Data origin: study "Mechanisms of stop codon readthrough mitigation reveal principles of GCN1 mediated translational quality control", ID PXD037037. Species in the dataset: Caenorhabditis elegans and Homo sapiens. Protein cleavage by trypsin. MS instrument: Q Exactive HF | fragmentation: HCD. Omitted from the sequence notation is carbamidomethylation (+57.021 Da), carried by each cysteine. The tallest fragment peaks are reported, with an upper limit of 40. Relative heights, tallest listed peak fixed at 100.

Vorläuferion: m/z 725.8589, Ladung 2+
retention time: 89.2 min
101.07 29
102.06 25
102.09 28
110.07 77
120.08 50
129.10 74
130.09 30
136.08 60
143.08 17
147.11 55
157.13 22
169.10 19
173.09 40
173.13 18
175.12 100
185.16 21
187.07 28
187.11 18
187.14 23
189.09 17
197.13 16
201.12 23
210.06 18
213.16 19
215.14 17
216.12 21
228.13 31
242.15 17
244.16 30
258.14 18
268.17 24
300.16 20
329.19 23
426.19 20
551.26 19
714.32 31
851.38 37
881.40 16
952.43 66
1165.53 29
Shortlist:
- ATINVTHYFNDR (very strong)
Modifications: none; Elemental formula: C64H95N19O20; Theoretical neutral mass: 1449.7001 Da; Error: +2.2 ppm; Intensity explained: 55%; Backbone bonds with an ion: 7 of 11; From protein: Host cell factor homolog hcf-1 (hcf-1, G5EC23); Precursor neutral mass: 1449.703 Da; Residues whose order the peaks leave open: A1-T2, N4-V5, F9-D11
Explained peaks:
101.07 29 (?)
102.06 25 (?)
102.09 28 (?)
110.07 77 (imm H)
120.08 50 (imm F)
129.10 74 (?)
130.09 30 (?)
136.08 60 (imm Y)
143.08 17 (?)
147.11 55 (?)
157.13 22 (?)
169.10 19 (?)
173.09 40 (b2)
173.13 18 (internal-VT-CO)
175.12 100 (y1)
185.16 21 (?)
187.07 28 (?)
187.11 18 (?)
187.14 23 (internal-TI-CO)
189.09 17 (?)
197.13 16 (internal-TI-H2O)
201.12 23 (internal-VT)
210.06 18 (?)
213.16 19 (?)
215.14 17 (internal-TI)
216.12 21 (?)
228.13 31 (internal-IN)
242.15 17 (?)
244.16 30 (?)
258.14 18 (?)
268.17 24 (b3-H2O)
300.16 20 (?)
329.19 23 (?)
426.19 20 (y6²⁺)
551.26 19 (y4)
714.32 31 (y5)
851.38 37 (y6)
881.40 16 (?)
952.43 66 (y7)
1165.53 29 (y9)